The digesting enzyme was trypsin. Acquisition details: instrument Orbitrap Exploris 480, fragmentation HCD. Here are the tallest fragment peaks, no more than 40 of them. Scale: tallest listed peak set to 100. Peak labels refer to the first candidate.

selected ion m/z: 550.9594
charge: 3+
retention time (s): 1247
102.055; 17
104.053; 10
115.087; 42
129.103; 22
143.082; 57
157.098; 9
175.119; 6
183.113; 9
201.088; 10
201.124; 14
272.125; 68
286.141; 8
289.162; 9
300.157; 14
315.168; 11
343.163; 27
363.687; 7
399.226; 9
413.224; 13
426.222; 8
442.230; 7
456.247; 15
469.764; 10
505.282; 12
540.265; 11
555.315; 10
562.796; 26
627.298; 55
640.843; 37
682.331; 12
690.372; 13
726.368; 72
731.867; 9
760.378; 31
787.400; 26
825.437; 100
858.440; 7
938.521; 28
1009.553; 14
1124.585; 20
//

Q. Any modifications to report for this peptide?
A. Nope.

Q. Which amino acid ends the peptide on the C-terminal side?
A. Arginine (R).

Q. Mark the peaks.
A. 102.06: imm E, 115.09: a2, 129.10: VG-28 internal, 143.08: b2, 157.10: VG internal, 175.12: y1, 201.09: AE internal, 272.13: b3, 286.14: EVG internal, 289.16: y3, 300.16: AEV internal, 343.16: GVDA internal, 363.69: y7^2, 399.23: VDAI internal, 413.22: y8^2, 426.22: y4, 469.76: y9^2, 505.28: y10^2, 540.27: y5, 562.80: y11^2, 627.30: y6, 640.84: y13^2, 690.37: y14^2, 726.37: y7, 825.44: y8, 938.52: y9, 1009.55: y10, 1124.59: y11

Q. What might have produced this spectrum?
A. AAEVGVDAIVVSNHGGR
Assignment confidence: almost certain

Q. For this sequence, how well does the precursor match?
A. +4.7 ppm, based on a calculated m/z of 550.9568.

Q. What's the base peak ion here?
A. That's y8 at m/z 825.437, in other words the last 8 residues (VVSNHGGR), charge 1+.

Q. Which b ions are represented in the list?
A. b2 and b3.

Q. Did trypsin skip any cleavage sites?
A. Missed sites: 0.